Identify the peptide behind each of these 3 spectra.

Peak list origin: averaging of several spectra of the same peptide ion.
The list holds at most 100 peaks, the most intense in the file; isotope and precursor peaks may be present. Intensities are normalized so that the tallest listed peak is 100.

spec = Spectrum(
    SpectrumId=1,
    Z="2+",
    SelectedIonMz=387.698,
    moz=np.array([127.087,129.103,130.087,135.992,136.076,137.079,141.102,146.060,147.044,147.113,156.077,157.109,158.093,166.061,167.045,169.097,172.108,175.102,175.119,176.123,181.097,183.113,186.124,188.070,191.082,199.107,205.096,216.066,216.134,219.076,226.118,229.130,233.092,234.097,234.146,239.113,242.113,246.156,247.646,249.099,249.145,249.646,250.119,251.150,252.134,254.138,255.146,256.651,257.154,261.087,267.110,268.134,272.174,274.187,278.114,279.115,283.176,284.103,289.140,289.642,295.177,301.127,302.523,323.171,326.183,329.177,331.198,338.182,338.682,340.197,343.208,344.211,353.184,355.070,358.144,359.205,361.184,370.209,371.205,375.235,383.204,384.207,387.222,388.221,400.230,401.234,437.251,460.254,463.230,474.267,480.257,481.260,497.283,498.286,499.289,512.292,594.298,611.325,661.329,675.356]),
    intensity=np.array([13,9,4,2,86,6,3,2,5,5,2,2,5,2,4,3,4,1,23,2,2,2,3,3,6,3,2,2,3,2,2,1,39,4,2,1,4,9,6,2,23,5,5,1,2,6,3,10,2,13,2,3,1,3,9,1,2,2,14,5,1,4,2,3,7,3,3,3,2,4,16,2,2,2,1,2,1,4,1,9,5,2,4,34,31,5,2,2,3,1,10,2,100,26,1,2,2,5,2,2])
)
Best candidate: YNPGPAR (confidence 99%)
Explained intensity: 59% | Bond coverage: 6 of 6 | Organism: Escherichia coli
Interpreted peaks: 175.119 y1, 246.156 y2, 343.208 y3, 400.230 y4, 497.283 y5, 249.145 y5^2, 611.325 y6, 278.114 b2, 157.109 y1-H2O, 158.093 y1-NH3, 229.130 y2-NH3, 326.183 y3-NH3, 383.204 y4-NH3, 480.257 y5-NH3, 594.298 y6-NH3, 261.087 b2-NH3, 250.119 a2, 141.102 PA-CO internal, 169.097 PA internal, 226.118 GPA internal, 252.134 PGP internal, 323.171 PGPA internal, 136.076 immonium Y, 137.079 immonium Y M+1, 176.123 y1 M+1, 249.646 y5^2 M+1, 279.115 b2 M+1, 344.211 y3 M+1, 384.207 y4-NH3 M+1, 401.234 y4 M+1, 481.260 y5-NH3 M+1, 498.286 y5 M+1, 499.289 y5 M+2

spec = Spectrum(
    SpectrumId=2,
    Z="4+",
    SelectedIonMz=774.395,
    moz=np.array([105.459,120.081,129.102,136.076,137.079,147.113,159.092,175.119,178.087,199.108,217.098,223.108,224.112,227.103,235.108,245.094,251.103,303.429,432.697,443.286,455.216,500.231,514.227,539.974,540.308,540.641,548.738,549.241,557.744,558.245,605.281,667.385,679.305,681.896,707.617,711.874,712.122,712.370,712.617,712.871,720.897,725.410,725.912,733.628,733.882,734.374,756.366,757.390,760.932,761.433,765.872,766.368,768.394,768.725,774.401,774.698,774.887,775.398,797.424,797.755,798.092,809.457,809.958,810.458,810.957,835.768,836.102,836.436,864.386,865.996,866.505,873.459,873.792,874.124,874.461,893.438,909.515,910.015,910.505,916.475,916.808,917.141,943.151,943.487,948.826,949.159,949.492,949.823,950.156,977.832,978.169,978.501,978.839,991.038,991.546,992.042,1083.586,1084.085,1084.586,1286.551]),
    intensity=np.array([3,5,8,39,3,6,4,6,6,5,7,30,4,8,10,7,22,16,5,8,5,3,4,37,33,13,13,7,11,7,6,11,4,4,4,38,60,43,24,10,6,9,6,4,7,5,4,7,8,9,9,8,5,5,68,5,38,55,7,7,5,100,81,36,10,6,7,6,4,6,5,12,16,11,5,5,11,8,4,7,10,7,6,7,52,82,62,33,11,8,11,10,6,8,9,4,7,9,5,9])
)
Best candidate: YSPELDSHGQYSLPASGKYELRVLQTR (confidence 99%)
Explained intensity: 80% | Bond coverage: 16 of 26 | Organism: Escherichia coli
Interpreted peaks: 175.119 y1, 443.286 y7^2, 681.896 y11^2, 725.410 y12^2, 760.932 y13^2, 809.457 y14^2, 539.974 y14^3, 865.996 y15^2, 909.515 y16^2, 991.038 y17^2, 1083.586 y19^2, 797.424 y21^3, 835.768 y22^3, 873.459 y23^3, 916.475 y24^3, 948.826 y25^3, 711.874 y25^4, 977.832 y26^3, 733.628 y26^4, 251.103 b2, 557.744 b10^2, 548.738 b10-H2O^2, 223.108 a2, 774.401 parent^4, 199.108 PE-CO internal, 227.103 PE internal, 455.216 PELD internal, 679.305 PELDSH internal, 136.076 immonium Y, 137.079 immonium Y M+1, 224.112 a2 M+1, 540.308 y14^3 M+1, 540.641 y14^3 M+2, 549.241 b10-H2O^2 M+1, 558.245 b10^2 M+1, 712.122 y25^4 M+1, 712.370 y25^4 M+2, 712.617 y25^4 M+3, 725.912 y12^2 M+1, 733.882 y26^4 M+1, 761.433 y13^2 M+1, 797.755 y21^3 M+1, 798.092 y21^3 M+2, 809.958 y14^2 M+1, 810.458 y14^2 M+2, 810.957 y14^2 M+3, 836.102 y22^3 M+1, 836.436 y22^3 M+2, 866.505 y15^2 M+1, 873.792 y23^3 M+1, 874.124 y23^3 M+2, 874.461 y23^3 M+3, 910.015 y16^2 M+1, 910.505 y16^2 M+2, 916.808 y24^3 M+1, 917.141 y24^3 M+2, 949.159 y25^3 M+1, 949.492 y25^3 M+2, 949.823 y25^3 M+3, 978.169 y26^3 M+1, 978.501 y26^3 M+2, 978.839 y26^3 M+3, 991.546 y17^2 M+1, 992.042 y17^2 M+2, 1084.085 y19^2 M+1, 1084.586 y19^2 M+2

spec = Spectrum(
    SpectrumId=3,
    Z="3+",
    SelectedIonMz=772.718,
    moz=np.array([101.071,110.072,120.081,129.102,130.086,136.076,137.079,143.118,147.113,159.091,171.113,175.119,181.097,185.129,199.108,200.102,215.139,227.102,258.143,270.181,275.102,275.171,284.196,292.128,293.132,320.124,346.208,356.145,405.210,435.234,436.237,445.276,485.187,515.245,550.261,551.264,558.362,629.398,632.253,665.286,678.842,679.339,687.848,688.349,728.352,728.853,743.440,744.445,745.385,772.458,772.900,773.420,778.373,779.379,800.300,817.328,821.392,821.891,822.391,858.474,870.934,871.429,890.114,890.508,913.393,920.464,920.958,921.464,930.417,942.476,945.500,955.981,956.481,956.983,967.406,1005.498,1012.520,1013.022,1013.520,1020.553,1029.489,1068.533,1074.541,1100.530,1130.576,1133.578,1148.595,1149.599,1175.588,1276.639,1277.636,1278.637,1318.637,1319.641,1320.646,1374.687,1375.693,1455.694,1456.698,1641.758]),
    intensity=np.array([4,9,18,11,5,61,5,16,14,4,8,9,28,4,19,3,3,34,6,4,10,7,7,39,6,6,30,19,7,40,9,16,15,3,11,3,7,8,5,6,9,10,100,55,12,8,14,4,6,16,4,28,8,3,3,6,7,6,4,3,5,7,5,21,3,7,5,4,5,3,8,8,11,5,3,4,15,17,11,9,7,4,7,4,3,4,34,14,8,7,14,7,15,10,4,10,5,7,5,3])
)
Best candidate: YQ(+0.98)LAVVWHGQQNLIDDPYR (confidence 99%)
Explained intensity: 31% | Bond coverage: 12 of 18 | Organism: Escherichia coli
Interpreted peaks: 175.119 y1, 435.234 y3, 550.261 y4, 665.286 y5, 778.373 y6, 1005.498 y8, 1318.637 y11, 1455.694 y12, 728.352 y12^2, 821.392 y13^2, 920.464 y15^2, 955.981 y16^2, 1012.520 y17^2, 1068.533 y18-NH3^2, 275.102 b2-H2O, 270.181 AVV internal, 284.196 LAV internal, 101.071 immonium Q, 110.072 immonium H, 136.076 immonium Y, 159.091 immonium W, 137.079 immonium Y M+1, 436.237 y3 M+1, 551.264 y4 M+1, 728.853 y12^2 M+1, 779.379 y6 M+1, 821.891 y13^2 M+1, 822.391 y13^2 M+2, 920.958 y15^2 M+1, 921.464 y15^2 M+2, 956.481 y16^2 M+1, 956.983 y16^2 M+2, 1013.022 y17^2 M+1, 1013.520 y17^2 M+2, 1319.641 y11 M+1, 1320.646 y11 M+2, 1456.698 y12 M+1

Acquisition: Sampled organism(s): Escherichia coli. Note that fragmentation was by HCD.